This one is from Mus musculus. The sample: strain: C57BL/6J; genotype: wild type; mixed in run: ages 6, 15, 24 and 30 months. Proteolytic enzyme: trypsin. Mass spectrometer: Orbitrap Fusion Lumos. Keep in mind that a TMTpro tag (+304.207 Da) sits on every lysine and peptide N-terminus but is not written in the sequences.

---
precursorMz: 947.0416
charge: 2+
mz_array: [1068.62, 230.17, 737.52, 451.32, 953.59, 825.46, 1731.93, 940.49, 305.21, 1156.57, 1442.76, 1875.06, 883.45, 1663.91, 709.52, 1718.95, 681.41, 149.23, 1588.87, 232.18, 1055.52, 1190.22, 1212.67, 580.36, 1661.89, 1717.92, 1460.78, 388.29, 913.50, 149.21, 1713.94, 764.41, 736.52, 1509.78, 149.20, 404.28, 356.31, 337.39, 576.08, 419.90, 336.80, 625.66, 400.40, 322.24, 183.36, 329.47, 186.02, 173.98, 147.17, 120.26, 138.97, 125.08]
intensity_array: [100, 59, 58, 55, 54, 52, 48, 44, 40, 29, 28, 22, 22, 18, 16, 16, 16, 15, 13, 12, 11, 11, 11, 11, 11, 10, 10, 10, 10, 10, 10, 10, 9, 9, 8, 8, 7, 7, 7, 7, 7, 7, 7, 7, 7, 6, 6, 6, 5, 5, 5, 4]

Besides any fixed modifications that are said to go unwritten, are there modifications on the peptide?
The answer is no.

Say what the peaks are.
451.32  y1
580.36  y2
681.41  y3
825.46  y5
940.49  y6
1055.52  y7
1156.57  y8
737.52  b1
953.59  b3
1068.62  b4
1212.67  b6
1442.76  b8
709.52  a1
305.21  tag ion

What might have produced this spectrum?
KTDDGSTEK
ID confidence: 99%

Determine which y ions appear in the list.
y1, y2, y3, y5, y6, y7 and y8.

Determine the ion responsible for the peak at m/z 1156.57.
m/z 1156.57 represents y8, namely the last 8 residues (TDDGSTEK), charge 1+.

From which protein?
Scaffold attachment factor B1 (Safb, D3YXK2), residues 549 to 557.

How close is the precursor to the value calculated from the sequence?
The computed m/z is 947.0409; the error is therefore +0.7 ppm.